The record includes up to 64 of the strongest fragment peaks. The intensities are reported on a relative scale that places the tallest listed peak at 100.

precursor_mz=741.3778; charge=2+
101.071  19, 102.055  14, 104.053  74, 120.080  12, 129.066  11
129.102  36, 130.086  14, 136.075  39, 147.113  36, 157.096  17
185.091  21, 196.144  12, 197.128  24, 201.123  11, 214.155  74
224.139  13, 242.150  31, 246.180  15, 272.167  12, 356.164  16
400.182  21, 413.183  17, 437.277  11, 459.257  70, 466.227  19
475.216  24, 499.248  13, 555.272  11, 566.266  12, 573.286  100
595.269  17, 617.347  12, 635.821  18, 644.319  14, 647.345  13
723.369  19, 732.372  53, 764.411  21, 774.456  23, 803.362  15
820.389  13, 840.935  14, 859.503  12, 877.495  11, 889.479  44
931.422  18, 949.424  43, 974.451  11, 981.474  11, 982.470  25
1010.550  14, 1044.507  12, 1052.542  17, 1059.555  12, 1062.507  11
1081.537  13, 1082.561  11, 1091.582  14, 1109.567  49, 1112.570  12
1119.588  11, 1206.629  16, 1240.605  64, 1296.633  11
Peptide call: QIMGYDGQVMLVK (confidence 0.99)
Modified residues: none; Calculated monoisotopic mass: 1480.7418 Da; Explained intensity: 44%; Bonds covered: 7 of 12; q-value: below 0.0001; Precursor neutral mass: 1480.741 Da
Peak identities: 101.071: a1; 104.053: imm. M; 129.102: y1-H2O; 130.086: y1-NH3; 136.075: imm. Y; 147.113: y1; 214.155: a2; 224.139: b2-H2O; 242.150: b2; 246.180: y2; 356.164: b3-NH3; 400.182: int DGQV; 413.183: b4-NH3; 732.372: prec-H2O²⁺; 774.456: y7; 889.479: y8; 1052.542: y9; 1109.567: y10; 1240.605: y11

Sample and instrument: Cleavage enzyme: trypsin. Note that the data were acquired on Orbitrap Exploris 480 with HCD fragmentation.